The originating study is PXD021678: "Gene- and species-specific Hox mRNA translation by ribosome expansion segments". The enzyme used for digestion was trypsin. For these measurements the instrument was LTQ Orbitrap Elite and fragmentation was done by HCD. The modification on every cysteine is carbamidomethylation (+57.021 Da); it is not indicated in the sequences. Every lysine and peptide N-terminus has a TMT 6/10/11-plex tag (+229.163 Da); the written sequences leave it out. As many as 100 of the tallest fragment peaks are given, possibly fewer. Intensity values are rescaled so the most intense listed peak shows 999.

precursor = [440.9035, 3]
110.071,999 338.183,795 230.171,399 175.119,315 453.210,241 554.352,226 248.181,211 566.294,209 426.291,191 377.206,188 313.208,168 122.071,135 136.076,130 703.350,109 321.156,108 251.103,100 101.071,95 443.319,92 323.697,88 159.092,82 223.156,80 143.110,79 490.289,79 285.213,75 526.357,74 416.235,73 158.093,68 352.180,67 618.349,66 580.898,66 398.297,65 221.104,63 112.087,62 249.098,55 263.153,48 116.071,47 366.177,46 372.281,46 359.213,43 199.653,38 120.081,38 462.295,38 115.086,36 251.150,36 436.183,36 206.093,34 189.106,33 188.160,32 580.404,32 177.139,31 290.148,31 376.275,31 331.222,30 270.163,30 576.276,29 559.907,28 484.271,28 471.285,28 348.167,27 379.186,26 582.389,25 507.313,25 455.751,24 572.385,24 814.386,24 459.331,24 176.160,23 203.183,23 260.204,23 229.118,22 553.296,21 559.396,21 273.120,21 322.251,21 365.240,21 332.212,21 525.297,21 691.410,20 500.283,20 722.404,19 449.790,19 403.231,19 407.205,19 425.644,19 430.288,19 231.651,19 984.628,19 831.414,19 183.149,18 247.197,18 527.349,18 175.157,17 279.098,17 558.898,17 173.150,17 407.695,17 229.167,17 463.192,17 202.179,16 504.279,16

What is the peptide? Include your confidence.
  M[+15.9949]LQHIDYR	near certain, 99%

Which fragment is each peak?
101.071 (Imm-Q), 110.071 (Imm-H), 112.087 (Imm-R-17), 136.076 (Imm-Y), 158.093 (y1-17), 175.119 (y1), 223.156 (int. HI-28), 229.118 (int. ID), 230.171 (cleaved tag), 251.103 (int. DY-28), 251.150 (int. HI), 279.098 (int. DY), 321.156 (y2-17), 338.183 (y2), 352.180 (y5(2+)), 366.177 (int. HID), 377.206 (b1), 407.205 (y6-18(2+)), 407.695 (y6-17(2+)), 426.291 (b2-64), 436.183 (y3-17), 453.210 (y3), 462.295 (a2), 490.289 (b2), 554.352 (b3-64), 566.294 (y4), 618.349 (b3), 691.410 (b4-64), 703.350 (y5), 814.386 (y6-17), 831.414 (y6)

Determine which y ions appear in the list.
y1, y2, y3, y4, y5 and y6.